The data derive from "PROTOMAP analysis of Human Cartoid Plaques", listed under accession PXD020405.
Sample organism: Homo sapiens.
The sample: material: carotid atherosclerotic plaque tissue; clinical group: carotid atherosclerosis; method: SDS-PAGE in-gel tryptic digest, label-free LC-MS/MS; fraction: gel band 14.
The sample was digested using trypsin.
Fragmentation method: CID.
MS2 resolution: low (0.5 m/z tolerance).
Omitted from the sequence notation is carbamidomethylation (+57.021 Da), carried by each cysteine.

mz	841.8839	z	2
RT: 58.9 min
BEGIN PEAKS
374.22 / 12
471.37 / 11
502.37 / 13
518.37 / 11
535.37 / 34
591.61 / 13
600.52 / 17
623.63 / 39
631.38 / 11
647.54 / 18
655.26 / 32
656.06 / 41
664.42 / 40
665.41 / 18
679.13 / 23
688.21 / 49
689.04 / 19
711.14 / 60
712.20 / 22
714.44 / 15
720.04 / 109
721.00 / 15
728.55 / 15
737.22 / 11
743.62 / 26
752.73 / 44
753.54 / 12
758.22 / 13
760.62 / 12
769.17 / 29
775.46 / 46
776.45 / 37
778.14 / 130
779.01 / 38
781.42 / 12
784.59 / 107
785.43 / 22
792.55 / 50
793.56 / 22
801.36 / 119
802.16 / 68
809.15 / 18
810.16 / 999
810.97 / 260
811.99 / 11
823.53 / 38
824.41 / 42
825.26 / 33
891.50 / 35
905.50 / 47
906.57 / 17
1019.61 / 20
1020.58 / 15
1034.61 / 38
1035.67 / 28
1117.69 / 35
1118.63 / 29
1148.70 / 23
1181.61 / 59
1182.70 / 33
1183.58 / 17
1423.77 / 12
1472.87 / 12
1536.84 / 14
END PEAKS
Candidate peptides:
1. DEEKM(ox)ELQEM(ox)QLK (50%)
2. DEEKM(ox)EIQEM(ox)QLK (50%)
Leucine and isoleucine cannot be told apart here.
Neutral mass: 1681.753 Da
Assignments, assuming the first:
535.37,y4+
664.42,y5+ +E
792.55,y6+ +Q
905.50,y7+ +L
1034.61,y8+ +E
1181.61,y9+ +M(ox)
720.04,y11++ +EK
784.59,y12++ +E
891.50,b7+
1019.61,b8+ +Q
1148.70,b9+ +E
665.41,y5+ iso1
793.56,y6+ iso1
906.57,y7+ iso1
1020.58,b8+ iso1
1035.67,y8+ iso1
1182.70,y9+ iso1